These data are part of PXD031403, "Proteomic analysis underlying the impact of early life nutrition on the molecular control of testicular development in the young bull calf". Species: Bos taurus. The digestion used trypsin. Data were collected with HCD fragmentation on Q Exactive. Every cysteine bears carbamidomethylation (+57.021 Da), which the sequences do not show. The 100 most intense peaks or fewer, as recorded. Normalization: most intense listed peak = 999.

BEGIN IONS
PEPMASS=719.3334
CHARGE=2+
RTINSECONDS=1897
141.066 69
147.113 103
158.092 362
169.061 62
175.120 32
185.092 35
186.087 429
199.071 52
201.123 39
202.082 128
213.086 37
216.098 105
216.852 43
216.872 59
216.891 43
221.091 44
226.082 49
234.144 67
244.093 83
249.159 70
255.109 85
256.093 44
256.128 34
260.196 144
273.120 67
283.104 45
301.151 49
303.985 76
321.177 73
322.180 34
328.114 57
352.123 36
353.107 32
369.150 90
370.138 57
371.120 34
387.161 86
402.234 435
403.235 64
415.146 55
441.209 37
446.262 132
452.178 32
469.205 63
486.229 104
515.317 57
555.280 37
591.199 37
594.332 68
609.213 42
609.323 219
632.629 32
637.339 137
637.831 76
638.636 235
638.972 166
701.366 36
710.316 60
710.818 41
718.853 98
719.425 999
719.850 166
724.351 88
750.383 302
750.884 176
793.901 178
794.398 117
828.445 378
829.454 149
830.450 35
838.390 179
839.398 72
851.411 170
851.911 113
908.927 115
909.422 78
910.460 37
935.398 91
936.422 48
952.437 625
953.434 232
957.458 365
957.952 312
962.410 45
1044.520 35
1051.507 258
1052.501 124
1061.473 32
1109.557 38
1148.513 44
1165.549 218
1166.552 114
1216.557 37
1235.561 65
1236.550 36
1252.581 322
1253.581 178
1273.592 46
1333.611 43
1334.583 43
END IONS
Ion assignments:
ion	m/z
y1+ +K	147.113
y2+ +L	260.196
y4+ +GE	446.262
y5+ +Y	609.323
y6+ +D	724.351
y7+ +N	838.390
y8+ +N	952.437
y9+ +V	1051.507
y10+ +N	1165.549
y11+ +S	1252.581
b2+ +NA	186.087
b3+ +S	273.120
b4+ +N	387.161
b5+ +V	486.229
y10-NH3+	1148.513
y11-NH3+	1235.561
b2-NH3+	169.061
b3-H2O+	255.109
b3-NH3+	256.093
b4-H2O+	369.150
b4-NH3+	370.138
b5-NH3+	469.205
a2+	158.092
int(SN)	202.082
int(YG)	221.091
int(SNV)	301.151
y7+ isotope	839.398
y8+ isotope	953.434
y10+ isotope	1166.552
y11+ isotope	1253.581
Matches:
1. NASNVNNDYGELK | secure
Theoretical neutral mass: 1436.6532 Da | Bond coverage: 10 of 12 | Source protein: Nibrin (NBN, F6PSE2) | Species: Bos taurus | Residues the ladder does not order: N1-A2, G10-E11